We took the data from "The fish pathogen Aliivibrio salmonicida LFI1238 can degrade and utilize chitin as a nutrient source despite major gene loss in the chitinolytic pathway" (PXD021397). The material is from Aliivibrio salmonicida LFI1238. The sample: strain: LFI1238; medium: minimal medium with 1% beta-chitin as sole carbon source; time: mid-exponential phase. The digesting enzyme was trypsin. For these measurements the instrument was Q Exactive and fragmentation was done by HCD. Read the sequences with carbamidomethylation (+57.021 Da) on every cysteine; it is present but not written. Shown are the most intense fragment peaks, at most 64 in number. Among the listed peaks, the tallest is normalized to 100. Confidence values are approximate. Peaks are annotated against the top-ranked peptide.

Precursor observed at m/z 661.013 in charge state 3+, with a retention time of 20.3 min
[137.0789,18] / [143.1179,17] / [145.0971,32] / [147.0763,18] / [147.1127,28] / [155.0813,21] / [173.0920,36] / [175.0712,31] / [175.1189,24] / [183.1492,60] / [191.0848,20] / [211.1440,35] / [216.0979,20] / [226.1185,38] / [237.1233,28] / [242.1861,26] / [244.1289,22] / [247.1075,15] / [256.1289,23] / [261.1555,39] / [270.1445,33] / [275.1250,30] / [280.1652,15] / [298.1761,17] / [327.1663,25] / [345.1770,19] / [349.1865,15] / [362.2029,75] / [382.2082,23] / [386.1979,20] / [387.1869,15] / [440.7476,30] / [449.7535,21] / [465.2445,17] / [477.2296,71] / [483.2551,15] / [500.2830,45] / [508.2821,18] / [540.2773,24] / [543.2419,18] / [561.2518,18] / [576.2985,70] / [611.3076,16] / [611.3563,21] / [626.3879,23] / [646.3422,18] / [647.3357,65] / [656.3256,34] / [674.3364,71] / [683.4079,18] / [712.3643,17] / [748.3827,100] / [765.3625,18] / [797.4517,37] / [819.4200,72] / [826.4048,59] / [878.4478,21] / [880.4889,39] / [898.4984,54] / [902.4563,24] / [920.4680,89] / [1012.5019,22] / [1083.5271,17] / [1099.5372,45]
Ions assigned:
  147.1127 y1
  261.1555 y2
  362.2029 y3
  477.2296 y4
  576.2985 y5
  647.3357 y6
  748.3827 y7
  819.4200 y8
  920.4680 y9
  1083.5271 y10
  175.0712 b2
  626.3879 b6
  683.4079 b7
  797.4517 b8
  898.4984 b9
  449.7535 b9++
  244.1289 y2-NH3
  345.1770 y3-NH3
  173.0920 y3-NH3++
  902.4563 y9-H2O
  270.1445 b3-H2O
  880.4889 b9-H2O
  440.7476 b9-H2O++
  147.0763 a2
  183.1492 internal PI-CO
  211.1440 internal PI
  216.0979 internal NT
  242.1861 internal LK
  382.2082 internal PIGN
  387.1869 internal TAVD
  483.2551 internal PIGNT
Best candidate: SSLKPIGNTYTATAVDTNK (confidence 0.99)
Modified residues: none
Matched intensity: 59%
Backbone bonds with an ion: 14 of 18
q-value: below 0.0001